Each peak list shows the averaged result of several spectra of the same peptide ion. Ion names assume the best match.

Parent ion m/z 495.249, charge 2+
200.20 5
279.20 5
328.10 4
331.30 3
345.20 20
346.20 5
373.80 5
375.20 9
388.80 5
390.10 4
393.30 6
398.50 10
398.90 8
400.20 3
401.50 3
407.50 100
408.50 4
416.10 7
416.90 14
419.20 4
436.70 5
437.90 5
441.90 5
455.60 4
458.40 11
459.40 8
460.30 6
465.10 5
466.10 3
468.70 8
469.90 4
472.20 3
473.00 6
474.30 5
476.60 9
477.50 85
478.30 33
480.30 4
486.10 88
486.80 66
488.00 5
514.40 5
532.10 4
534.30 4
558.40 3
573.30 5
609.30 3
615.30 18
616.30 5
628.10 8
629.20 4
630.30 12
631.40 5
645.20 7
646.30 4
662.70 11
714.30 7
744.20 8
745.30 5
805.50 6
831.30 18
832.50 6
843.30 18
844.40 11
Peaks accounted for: {"y3": 345.20, "y4": 458.40, "y5": 573.30, "y6": 630.30, "y7": 744.20, "y8": 831.30, "b5": 416.90, "b6": 532.10, "b7": 645.20, "b9": 843.30, "y3-17": 328.10, "b5-18": 398.90, "b7-17": 628.10, "p-18(2+)": 486.10, "b7-17 iso1": 629.20, "y6 iso1": 631.40, "b9 iso1": 844.40}
Possible peptides:
1. ASSNGDLPTK | 0.99
Modified residues: none
Chemical formula: C40H68N12O17
Matched intensity: 32%
Backbone bonds with an ion: 7 of 9
Source protein: Mechanosensitive channel MscK (mscK, P77338)
Position in protein: 35-44
Order not shown by the fragments: A1-S2, P8-T9

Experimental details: Source organism: Escherichia coli. Fragment ions were generated by CID. Fragment m/z values are accurate only to about 0.5.